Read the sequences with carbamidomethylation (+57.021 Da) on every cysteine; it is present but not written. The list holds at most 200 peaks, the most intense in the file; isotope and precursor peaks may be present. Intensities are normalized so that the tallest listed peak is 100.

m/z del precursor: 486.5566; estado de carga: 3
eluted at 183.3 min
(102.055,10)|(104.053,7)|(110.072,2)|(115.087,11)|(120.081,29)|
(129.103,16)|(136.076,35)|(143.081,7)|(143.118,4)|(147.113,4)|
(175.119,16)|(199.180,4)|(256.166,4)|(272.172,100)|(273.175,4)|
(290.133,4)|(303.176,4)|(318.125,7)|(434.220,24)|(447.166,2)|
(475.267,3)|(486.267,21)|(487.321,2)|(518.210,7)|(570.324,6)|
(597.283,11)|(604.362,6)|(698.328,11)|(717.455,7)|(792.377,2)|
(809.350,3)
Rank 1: MWEAIETYMQR 0.99
Modified residues: none | Error: +0.0 ppm | Bond coverage: 8 of 10 | Source protein: aconitate hydratase (acnA-II, Q88KF4) | Location: 720-730 | Organism: Pseudomonas putida | Neutral mass: 1456.648 Da
Peaks accounted for: 175.12 y1+ | 303.18 y2+ | 434.22 y3+ | 597.28 y4+ | 698.33 y5+ | 318.13 b2+ | 447.17 b3+ | 518.21 b4+ | 809.35 y6-H2O+ | 290.13 a2+ | 102.06 imm(E) | 104.05 imm(M) | 136.08 imm(Y)

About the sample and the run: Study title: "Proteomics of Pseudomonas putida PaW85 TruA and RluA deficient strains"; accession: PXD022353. organism=Pseudomonas putida KT2440. The sample: strain: PaW85 (KT2440 isogenic); material: whole cells; genotype: rluA deletion; medium: M9 glucose + casamino acids; time: mid-log phase. The proteins had been digested by trypsin. The instrument was LTQ Orbitrap XL.